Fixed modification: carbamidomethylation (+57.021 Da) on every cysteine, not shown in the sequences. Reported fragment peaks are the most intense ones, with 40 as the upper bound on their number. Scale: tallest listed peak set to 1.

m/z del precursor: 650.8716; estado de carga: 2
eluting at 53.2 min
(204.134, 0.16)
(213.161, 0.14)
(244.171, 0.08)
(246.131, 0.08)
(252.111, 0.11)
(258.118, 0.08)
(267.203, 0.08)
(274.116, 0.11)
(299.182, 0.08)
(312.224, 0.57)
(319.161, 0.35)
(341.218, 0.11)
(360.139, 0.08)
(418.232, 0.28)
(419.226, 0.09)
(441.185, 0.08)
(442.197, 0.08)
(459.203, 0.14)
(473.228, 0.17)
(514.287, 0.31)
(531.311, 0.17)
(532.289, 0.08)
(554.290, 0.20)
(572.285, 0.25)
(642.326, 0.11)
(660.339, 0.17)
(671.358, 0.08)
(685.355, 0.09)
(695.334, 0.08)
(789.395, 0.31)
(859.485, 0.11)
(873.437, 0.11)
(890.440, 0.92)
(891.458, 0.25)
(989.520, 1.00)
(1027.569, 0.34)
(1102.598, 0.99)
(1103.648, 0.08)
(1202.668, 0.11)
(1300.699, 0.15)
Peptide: VVIVTEEIVDGK (50%) or VVIVTEELVDGK (50%)
Mass alone cannot separate the I and L versions.
Measured neutral mass: 1299.729 Da
Peaks accounted for, assuming the first:
- y2, 204.134
- y3, 319.161
- y4, 418.232
- y5, 531.311
- y7, 789.395
- y8, 890.440
- y9, 989.520
- y10, 1102.598
- b3, 312.224
- y5-NH3, 514.287
- y8-NH3, 873.437
- VI internal, 213.161
- TEE internal, 360.139

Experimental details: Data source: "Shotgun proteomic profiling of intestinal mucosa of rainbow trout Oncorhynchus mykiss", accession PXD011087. In terms of species, the sample is from Oncorhynchus mykiss. Posterior intestinal mucosa scraped, pooled from 3 fish, lysed in urea/thiourea/CHAPS buffer, FASP digestion with trypsin/Lys-C, iRT peptides spiked; microflow C18 LC on TripleTOF 5600+, information-dependent acquisition (Top-40) for library, SWATH for quantification. Sample details: material: posterior intestinal mucosa; treatment: Yersinia ruckeri biotype 1 (CSF007-82) bath exposure; time: 3 days post exposure; extract: FASP tryptic digest. Proteins were cut into peptides with trypsin. Analysis was carried out on TripleTOF 5600.